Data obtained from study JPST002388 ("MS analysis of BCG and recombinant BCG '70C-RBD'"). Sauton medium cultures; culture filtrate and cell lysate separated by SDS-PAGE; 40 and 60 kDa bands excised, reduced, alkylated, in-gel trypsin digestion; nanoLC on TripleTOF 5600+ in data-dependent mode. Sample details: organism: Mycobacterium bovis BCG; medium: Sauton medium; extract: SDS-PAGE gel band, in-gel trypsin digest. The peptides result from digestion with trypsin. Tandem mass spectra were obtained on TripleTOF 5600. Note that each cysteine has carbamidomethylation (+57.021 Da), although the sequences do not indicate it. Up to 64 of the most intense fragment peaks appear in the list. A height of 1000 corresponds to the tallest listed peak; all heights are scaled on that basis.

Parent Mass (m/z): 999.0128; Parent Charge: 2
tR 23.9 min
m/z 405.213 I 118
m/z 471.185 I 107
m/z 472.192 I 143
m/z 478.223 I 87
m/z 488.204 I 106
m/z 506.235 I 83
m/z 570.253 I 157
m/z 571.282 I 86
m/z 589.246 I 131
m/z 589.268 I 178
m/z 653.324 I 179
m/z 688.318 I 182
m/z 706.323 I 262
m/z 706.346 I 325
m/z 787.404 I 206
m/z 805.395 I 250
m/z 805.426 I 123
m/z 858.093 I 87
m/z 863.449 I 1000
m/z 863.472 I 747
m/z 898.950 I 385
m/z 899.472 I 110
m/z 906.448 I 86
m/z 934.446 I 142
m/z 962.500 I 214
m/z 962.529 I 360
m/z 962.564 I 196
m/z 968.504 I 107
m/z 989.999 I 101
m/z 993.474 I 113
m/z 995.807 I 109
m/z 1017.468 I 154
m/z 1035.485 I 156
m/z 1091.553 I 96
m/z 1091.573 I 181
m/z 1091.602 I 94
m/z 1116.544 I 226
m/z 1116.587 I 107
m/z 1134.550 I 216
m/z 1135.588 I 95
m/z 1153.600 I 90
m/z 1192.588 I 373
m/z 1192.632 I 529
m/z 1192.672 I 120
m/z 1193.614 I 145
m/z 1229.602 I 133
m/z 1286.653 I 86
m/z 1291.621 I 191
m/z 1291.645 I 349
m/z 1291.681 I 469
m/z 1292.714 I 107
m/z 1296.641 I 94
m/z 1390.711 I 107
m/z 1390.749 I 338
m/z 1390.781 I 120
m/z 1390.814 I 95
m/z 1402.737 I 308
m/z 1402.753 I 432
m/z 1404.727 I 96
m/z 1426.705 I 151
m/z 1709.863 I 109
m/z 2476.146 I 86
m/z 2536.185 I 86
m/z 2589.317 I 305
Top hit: TVSN[Deamidated]GFVVTEVPITFTER
Reliability: fairly confident, 95%
Modified residues: deamidation on N4
Monoisotopic mass: 1996.0153 Da
Mass error: -2.1 ppm
Intensity explained: 43%
Bond coverage: 10 of 17
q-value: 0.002
Observed mass: 1996.011 Da
Residues whose order the peaks leave open: T1-V2, N4-F6, P12-I13, T14-F15, T16-R18
Matched peaks:
mz,ion
405.213,y(3)+
653.324,y(5)+
863.472,y(7)+
962.529,y(8)+
1091.573,y(9)+
1192.632,y(10)+
1291.681,y(11)+
1390.749,y(12)+
1709.863,y(15)+
898.950,y(16)++
706.346,b(7)+
805.395,b(8)+
906.448,b(9)+
1035.485,b(10)+
1134.550,b(11)+
589.268,b(6)-H2O+
688.318,b(7)-H2O+
787.404,b(8)-H2O+
1017.468,b(10)-H2O+
1116.544,b(11)-H2O+
989.999,p-H2O++